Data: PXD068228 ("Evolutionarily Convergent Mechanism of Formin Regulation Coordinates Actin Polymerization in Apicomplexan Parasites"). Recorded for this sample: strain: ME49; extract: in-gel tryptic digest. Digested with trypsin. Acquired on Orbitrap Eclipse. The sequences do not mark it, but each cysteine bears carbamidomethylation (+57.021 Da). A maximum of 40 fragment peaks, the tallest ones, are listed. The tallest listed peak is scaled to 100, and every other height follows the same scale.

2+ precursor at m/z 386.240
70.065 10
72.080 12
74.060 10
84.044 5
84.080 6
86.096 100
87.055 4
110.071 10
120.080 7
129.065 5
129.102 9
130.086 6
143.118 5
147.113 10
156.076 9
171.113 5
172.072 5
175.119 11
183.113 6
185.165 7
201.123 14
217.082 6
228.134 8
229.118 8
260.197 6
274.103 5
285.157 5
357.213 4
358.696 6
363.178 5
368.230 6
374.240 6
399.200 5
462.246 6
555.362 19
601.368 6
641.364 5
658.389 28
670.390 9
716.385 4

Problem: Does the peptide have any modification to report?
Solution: The answer is no.

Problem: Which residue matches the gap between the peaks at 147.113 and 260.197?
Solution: Between the peaks lies a gap of 113.084, matching leucine or isoleucine (L/I), for which the residue mass is 113.084.

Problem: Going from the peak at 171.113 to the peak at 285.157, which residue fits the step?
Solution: Gap: 114.044 | Match: asparagine (N) | Residue mass: 114.043

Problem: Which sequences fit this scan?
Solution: {"LGNLNLK": 0.99}

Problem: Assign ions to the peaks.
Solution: immonium K-NH3 (84.080), immonium L/I (86.096), immonium N (87.055), y1-H2O (129.102), y1-NH3 (130.086), a2 (143.118), y1 (147.113), b2 (171.113), int GN (172.072), int NL (228.134), y2 (260.197), b3 (285.157), y3-NH3 (357.213), y3 (374.240), int GNLN (399.200), y5 (601.368), y6-NH3 (641.364), y6 (658.389)

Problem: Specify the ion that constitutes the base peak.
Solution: m/z 86.096 is assigned as immonium L/I, that is, the immonium ion of leucine or isoleucine.